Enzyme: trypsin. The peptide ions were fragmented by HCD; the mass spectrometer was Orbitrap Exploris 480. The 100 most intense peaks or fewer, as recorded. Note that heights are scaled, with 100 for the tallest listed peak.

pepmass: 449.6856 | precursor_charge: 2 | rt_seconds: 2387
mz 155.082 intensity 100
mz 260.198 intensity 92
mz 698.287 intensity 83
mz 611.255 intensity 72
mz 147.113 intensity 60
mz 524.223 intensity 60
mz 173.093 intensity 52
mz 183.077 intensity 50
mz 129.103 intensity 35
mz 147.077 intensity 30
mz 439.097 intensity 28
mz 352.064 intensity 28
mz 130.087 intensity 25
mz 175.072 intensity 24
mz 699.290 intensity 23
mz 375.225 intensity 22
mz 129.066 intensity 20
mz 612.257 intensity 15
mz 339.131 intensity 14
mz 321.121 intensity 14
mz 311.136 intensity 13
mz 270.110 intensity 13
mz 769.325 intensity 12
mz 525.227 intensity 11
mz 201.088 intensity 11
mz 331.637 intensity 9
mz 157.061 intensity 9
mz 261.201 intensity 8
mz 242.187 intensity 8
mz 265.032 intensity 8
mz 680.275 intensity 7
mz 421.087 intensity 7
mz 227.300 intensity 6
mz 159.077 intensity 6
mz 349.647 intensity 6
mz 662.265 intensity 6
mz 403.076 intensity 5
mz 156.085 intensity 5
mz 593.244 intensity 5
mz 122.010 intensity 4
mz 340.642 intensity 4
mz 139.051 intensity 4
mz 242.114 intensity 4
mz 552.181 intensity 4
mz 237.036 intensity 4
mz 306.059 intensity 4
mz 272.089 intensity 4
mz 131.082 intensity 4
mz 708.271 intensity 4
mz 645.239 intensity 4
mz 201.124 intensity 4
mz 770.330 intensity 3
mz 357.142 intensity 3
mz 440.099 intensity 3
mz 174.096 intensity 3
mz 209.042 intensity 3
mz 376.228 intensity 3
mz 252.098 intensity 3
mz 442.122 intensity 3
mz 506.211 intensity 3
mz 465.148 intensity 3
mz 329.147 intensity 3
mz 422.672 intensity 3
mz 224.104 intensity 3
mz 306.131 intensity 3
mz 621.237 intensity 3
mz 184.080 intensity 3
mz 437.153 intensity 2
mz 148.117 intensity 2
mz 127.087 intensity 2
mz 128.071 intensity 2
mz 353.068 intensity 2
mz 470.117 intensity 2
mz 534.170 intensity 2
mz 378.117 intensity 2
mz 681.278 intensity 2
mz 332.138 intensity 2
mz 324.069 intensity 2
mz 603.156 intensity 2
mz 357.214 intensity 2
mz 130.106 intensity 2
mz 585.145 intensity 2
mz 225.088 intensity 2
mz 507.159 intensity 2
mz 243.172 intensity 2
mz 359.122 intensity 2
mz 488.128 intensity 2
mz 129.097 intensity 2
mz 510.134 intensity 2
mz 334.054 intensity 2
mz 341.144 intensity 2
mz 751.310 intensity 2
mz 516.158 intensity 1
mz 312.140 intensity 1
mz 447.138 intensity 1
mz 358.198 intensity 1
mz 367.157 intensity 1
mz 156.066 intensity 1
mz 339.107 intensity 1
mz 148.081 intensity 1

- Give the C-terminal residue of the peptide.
  K = lysine.

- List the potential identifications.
  EASSC[Methylthio]DLK
Estimated probability: 99%

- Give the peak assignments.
  y1 +K (147.11), y2 +L (260.20), y3 +D (375.23), y4 +C[Methylthio] (524.22), y5 +S (611.26), y5(2+) (306.13), y6 +S (698.29), y6(2+) (349.65), y7 +A (769.33), b2 +EA (201.09), y1-18 (129.10), y1-17 (130.09), y2-18 (242.19), y2-17 (243.17), y3-18 (357.21), y3-17 (358.20), y4-18 (506.21), y5-18 (593.24), y6-18 (680.28), y6-18(2+) (340.64), y7-18 (751.31), b2-18 (183.08), b3-18 (270.11), b4-18 (357.14), a2 (173.09), internal AS-28 (131.08), internal SS-28 (147.08), internal SS-18 (157.06), internal AS (159.08), internal SS (175.07), internal SC[Methylthio]-28 (209.04), internal SC[Methylthio] (237.04), internal C[Methylthio]D (265.03), internal SSC[Methylthio]-18 (306.06), internal SSC[Methylthio] (324.07), internal SC[Methylthio]D-18 (334.05), internal SC[Methylthio]D (352.06), internal C[Methylthio]DL (378.12), internal SSC[Methylthio]D (439.10), internal SC[Methylthio]DL (465.15), y1-18 iso1 (130.11), internal SS-28 iso1 (148.08), y1 iso1 (148.12), a2 iso1 (174.10), b2-18 iso1 (184.08), y2 iso1 (261.20), y6-18(2+) iso1 (341.14), internal SC[Methylthio]D iso1 (353.07), y3 iso1 (376.23), internal SSC[Methylthio]D iso1 (440.10), y4 iso1 (525.23), y5 iso1 (612.26), y6-18 iso1 (681.28), y6 iso1 (699.29), y7 iso1 (770.33)

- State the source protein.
  Small ribosomal subunit protein eS1z (RPS3AA, Q9CAV0), residues 175 to 182 (not unique: other genes encoding it, 3).